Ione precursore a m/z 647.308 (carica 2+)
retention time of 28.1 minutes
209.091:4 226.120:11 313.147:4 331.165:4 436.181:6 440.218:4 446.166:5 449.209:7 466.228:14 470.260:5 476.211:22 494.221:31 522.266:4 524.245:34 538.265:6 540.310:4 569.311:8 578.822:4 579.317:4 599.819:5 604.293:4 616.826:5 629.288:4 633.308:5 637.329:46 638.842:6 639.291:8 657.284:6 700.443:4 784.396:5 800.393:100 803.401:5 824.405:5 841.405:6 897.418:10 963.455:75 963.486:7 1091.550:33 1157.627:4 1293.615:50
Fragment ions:
* 524.245 = y(4)
* 637.329 = y(5)
* 800.393 = y(6)
* 963.455 = y(7)
* 1091.550 = y(8)
* 494.221 = b(4)
* 657.284 = b(5)
* 841.405 = b(7)
* 436.181 = y(3)-17
* 313.147 = b(3)-18
* 476.211 = b(4)-18
* 466.228 = a(4)
* 629.288 = a(5)
* 1293.615 = precursor
* 440.218 = internal YYL
Rank 1: SDKYYLAYDR
Confidence in the match: firm, 99%
Next best: none close
Mods: none
Molecular formula: C59H84N14O19
Calculated mass: 1292.6037 Da
Matched intensity: 76%
Cleavages seen: 6 of 9
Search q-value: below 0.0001

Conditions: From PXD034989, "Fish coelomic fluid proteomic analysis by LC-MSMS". The protease used was trypsin. MS used: timsTOF Pro.